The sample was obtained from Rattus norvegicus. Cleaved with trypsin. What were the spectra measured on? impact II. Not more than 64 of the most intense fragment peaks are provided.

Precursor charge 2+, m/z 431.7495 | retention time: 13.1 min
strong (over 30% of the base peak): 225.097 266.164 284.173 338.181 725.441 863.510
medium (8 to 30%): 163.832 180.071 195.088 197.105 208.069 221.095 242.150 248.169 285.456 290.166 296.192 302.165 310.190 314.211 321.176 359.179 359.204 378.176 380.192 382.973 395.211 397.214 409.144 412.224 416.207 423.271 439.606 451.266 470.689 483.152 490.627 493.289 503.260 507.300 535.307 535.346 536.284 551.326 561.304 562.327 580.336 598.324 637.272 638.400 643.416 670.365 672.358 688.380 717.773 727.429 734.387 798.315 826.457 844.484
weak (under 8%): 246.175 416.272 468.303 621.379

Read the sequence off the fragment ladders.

Taking the precursor at m/z 431.7495 with its charge of 2+, we get a neutral mass of 861.484 Da.

Reading from the C-terminal end, the y series starts at water plus a proton (19.018):
y2 284.173: +265.155 = a gap consistent with H + K
y3 412.224: +128.051 = Q
y5 638.400: +226.176 = a gap consistent with L/I + L/I
y6 725.441: +87.041 = S
Going from the last y ion to the whole peptide (MH+): 137.05 = H

b fragments, read from the N-terminus, starting with one proton (1.007):
b2 225.097: +224.090 = a gap consistent with H + S
b3 338.181: +113.084 = L/I
b4 451.266: +113.085 = L/I
From the end of the b ladder to the whole peptide (MH+, less water): 393.22 = an open gap

Result: HSLLQ[265.155 Da], incomplete where a mass is shown. L is written for L/I.

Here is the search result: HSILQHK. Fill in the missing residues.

265.155 = HK (calculated 265.154)
The whole peptide comes to 861.482 Da, against 861.484 measured.

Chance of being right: 95%
Fragment annotation: 197.11 -> a2 | 225.10 -> b2 | 284.17 -> y2 | 290.17 -> b5++ | 310.19 -> a3 | 338.18 -> b3 | 395.21 -> y3-NH3 | 412.22 -> y3 | 423.27 -> a4 | 451.27 -> b4 | 507.30 -> y4-H2O | 561.30 -> b5-H2O | 621.38 -> y5-NH3 | 638.40 -> y5 | 725.44 -> y6